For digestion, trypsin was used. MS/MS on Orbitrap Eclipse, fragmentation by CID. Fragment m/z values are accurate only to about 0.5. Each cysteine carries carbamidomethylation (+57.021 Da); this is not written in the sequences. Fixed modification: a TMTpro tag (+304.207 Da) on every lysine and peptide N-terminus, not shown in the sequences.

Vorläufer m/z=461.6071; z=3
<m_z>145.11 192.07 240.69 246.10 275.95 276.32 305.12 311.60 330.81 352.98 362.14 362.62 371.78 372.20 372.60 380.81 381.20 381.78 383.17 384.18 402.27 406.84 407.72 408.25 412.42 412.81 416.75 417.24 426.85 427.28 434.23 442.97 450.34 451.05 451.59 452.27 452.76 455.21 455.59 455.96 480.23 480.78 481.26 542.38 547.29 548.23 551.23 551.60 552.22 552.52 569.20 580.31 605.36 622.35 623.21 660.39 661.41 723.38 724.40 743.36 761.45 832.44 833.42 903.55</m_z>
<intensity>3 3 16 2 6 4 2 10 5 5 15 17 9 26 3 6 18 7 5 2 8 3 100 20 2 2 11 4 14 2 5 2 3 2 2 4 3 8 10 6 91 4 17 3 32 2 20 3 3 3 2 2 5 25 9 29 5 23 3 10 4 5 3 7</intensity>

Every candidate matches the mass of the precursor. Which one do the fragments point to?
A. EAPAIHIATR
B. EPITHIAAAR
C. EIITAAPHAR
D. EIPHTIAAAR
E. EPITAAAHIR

C
Series b and y, matched ions: 2 for A, 4 for B, 18 for C, 4 for D and 3 for E.

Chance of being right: 99%
Explained peaks:
| m/z | ion |
|---|---|
| 192.07 | y3++ |
| 240.69 | y4++ |
| 246.10 | y2+ |
| 276.32 | y5++ |
| 311.60 | y6++ |
| 362.62 | y7++ |
| 381.20 | b4++ |
| 383.17 | y3+ |
| 407.72 | b5-H2O++ |
| 416.75 | b5++ |
| 434.23 | b1+ |
| 452.27 | b6++ |
| 455.59 | precursor-H2O+++ |
| 480.23 | y4+ |
| 547.29 | b2+ |
| 548.23 | b2+ isotope |
| 551.23 | y5+ |
| 622.35 | y6+ |
| 623.21 | y6+ isotope |
| 660.39 | b3+ |
| 661.41 | b3+ isotope |
| 723.38 | y7+ |
| 724.40 | y7+ isotope |
| 743.36 | b4-H2O+ |
| 761.45 | b4+ |
| 832.44 | b5+ |
| 833.42 | b5+ isotope |
| 903.55 | b6+ |